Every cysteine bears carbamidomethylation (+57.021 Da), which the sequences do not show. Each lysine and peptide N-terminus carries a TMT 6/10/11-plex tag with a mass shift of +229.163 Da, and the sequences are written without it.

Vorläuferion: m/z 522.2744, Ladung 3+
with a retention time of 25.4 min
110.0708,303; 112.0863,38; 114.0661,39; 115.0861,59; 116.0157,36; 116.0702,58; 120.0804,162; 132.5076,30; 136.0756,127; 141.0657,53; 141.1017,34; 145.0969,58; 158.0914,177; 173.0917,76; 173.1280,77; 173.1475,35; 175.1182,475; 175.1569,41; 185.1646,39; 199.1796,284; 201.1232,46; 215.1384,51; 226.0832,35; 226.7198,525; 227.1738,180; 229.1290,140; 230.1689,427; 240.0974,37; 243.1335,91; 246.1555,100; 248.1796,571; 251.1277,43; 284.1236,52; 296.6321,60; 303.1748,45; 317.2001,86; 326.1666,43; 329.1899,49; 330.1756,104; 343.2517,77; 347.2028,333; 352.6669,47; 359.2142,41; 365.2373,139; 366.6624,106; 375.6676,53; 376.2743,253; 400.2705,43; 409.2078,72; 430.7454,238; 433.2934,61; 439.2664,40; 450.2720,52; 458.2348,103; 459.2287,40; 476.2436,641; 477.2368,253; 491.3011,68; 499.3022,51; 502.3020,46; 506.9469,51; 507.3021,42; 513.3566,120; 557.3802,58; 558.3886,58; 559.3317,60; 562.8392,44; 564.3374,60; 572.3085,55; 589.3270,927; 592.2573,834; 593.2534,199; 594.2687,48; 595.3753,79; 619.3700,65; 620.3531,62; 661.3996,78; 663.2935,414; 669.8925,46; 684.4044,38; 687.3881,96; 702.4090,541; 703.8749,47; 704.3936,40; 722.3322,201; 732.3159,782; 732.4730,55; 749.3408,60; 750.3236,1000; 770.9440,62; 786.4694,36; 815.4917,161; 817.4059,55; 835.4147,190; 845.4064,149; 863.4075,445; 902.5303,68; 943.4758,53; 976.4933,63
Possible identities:
- SCDASLLLETAR [high]
Mods: only the fixed ones | Elemental formula: C62[13C]4H114N17[15N]O23S | Share of listed intensity explained: 63% | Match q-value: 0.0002 | Observed mass: 1563.801 Da | Order not shown by the fragments: C2-D3
Fragment matches:
112.0863 → imm. R-NH3
145.0969 → int. TA-CO
158.0914 → y1-NH3
173.0917 → int. TA
173.1280 → int. SL-CO
175.1182 → y1
199.1796 → int. LL-CO
201.1232 → int. SL
215.1384 → int. LE-CO
227.1738 → int. LL
229.1290 → y2-NH3
230.1689 → tag ion
243.1335 → int. LE
246.1555 → y2
317.2001 → b1
329.1899 → y3-H2O
330.1756 → y3-NH3
347.2028 → y3
458.2348 → y4-H2O
476.2436 → y4
589.3270 → y5
592.2573 → b3
593.2534 → b3 isotope
663.2935 → b4
684.4044 → y6-H2O
702.4090 → y6
722.3322 → a5
732.3159 → b5-H2O
750.3236 → b5
815.4917 → y7
835.4147 → a6
845.4064 → b6-H2O
863.4075 → b6
902.5303 → y8
976.4933 → b7

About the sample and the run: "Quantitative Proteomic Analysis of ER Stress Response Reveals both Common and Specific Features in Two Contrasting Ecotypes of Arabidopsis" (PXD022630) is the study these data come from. Source organism: Arabidopsis thaliana. Sample conditions: material: whole seedlings. Digestion of the proteins employed trypsin. Acquired on Q Exactive with HCD.